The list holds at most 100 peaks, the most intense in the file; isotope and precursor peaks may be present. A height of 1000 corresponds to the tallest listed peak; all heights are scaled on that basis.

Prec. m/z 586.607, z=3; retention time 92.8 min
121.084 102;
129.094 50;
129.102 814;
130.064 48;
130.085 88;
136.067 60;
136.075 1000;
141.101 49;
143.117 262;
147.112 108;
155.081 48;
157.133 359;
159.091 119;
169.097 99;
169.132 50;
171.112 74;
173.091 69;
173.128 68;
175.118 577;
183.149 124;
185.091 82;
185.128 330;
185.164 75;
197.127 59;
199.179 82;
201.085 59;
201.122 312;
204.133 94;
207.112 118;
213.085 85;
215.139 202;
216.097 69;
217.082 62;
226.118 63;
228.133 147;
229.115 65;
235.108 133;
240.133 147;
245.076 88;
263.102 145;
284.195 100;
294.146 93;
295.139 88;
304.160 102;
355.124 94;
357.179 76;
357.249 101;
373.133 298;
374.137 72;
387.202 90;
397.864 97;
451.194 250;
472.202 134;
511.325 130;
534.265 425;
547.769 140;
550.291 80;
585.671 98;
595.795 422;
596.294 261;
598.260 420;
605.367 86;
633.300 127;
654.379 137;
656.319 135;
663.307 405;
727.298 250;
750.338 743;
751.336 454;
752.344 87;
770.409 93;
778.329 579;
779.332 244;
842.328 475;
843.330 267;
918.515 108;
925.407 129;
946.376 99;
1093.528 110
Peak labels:
* 157.133 = a2
* 175.118 = y1
* 185.128 = b2
* 284.195 = b3
* 304.160 = y2
* 355.124 = int. QED-18
* 373.133 = int. QED
* 374.137 = int. QED isotope
* 451.194 = y3
* 472.202 = int. VQED
* 534.265 = y4-64
* 598.260 = y4
* 656.319 = b6
* 663.307 = y5-64
* 727.298 = y5
* 778.329 = y12-18^2
* 842.328 = y6
* 843.330 = y6 isotope
Best candidate: ALVQEDIFDEFM[+15.9949]ER
Confidence: 0.99
Other contenders: nothing close
Intensity explained: 36%
Order not fixed by the main ion series: A1-L2, Q4-D6, I7-F8

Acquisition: Protease for the digest: trypsin. For these measurements the instrument was Q Exactive.